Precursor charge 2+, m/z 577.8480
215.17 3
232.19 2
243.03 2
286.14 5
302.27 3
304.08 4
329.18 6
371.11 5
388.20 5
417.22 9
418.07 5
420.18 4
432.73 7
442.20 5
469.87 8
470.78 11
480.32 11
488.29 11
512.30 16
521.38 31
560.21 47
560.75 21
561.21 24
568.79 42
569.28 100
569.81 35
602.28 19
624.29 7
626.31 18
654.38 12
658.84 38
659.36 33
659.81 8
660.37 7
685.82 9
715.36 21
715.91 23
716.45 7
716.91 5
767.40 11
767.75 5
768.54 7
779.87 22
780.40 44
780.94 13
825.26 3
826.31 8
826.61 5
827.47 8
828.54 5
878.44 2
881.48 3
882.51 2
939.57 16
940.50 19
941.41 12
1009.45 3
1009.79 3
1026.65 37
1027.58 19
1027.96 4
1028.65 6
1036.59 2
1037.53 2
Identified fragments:
y3	329.18
b4-NH3	371.11
b4	388.20
y4	442.20
y9 2+	470.78
precursor-H2O 2+	569.28
y6	654.38
y7	767.40
b8	826.31
y9	939.57
y10-NH3	1009.45
y10	1026.65
y10 isotope	1027.58
Proposed sequence: KSGDIVILGPR (99%)
PTMs: none
Molecular formula: C51H91N15O15
Theoretical neutral mass: 1153.6819 Da
Intensity explained: 27%
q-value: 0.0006
Order not fixed by the main ion series: G3-D4, V6-I7, G9-R11

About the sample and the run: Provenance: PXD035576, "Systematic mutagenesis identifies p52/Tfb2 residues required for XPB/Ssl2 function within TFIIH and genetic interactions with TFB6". The sample derives from Saccharomyces cerevisiae. Conditions of this sample: material: Rad3-protein A immunoprecipitate (TFIIH) from whole-cell extract; medium: CSM minus leucine; extract: IgG pull-down, TEV elution, trypsin digest. Proteins were digested with trypsin. The peptides were measured on Orbitrap Eclipse. Fragments were measured at unit resolution, so match them within 0.5 m/z.